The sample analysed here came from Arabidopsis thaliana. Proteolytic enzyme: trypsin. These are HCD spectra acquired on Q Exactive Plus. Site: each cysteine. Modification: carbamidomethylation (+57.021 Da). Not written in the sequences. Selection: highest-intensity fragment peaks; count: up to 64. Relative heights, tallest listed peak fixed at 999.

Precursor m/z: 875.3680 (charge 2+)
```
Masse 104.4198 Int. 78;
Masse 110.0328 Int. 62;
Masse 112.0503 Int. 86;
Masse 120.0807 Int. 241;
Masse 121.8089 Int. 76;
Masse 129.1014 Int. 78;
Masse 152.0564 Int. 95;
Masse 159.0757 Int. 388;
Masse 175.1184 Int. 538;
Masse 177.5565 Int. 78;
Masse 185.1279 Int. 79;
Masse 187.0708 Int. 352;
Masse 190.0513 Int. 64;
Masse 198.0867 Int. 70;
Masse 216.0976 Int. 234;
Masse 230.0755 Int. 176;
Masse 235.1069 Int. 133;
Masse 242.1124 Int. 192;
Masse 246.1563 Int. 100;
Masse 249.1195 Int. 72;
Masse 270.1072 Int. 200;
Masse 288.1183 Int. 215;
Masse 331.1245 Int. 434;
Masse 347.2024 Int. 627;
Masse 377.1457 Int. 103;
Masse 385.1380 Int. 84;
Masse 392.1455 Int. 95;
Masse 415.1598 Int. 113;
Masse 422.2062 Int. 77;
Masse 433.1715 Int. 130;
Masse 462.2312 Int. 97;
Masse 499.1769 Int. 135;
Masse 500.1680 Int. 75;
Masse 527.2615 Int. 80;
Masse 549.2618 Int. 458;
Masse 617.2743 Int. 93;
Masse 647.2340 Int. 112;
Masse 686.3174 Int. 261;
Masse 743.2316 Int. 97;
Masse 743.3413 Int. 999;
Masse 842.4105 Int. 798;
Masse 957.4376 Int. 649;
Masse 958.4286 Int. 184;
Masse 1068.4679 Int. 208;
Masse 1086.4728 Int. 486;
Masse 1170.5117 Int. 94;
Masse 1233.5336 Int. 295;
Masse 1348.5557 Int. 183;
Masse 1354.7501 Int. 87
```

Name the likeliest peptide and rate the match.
{"DATNDFEDVGHSDTAR": "high"}

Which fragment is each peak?
120.0807  imm. F
159.0757  a(2)
175.1184  y(1)
187.0708  b(2)
198.0867  internal-TN-H2O
216.0976  internal-TN
230.0755  internal-ND
246.1563  y(2)
270.1072  b(3)-H2O
288.1183  b(3)
331.1245  internal-TND
347.2024  y(3)
377.1457  internal-NDF
385.1380  b(4)-NH3
392.1455  internal-DFE
462.2312  y(4)
499.1769  b(5)-H2O
549.2618  y(5)
617.2743  y(11)^2
647.2340  b(6)-NH3
686.3174  y(6)
743.3413  y(7)
842.4105  y(8)
957.4376  y(9)
1068.4679  y(10)-H2O
1086.4728  y(10)
1233.5336  y(11)

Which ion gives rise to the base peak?
m/z 743.3413 corresponds to y(7), i.e. the last 7 residues (GHSDTAR), charge 1+.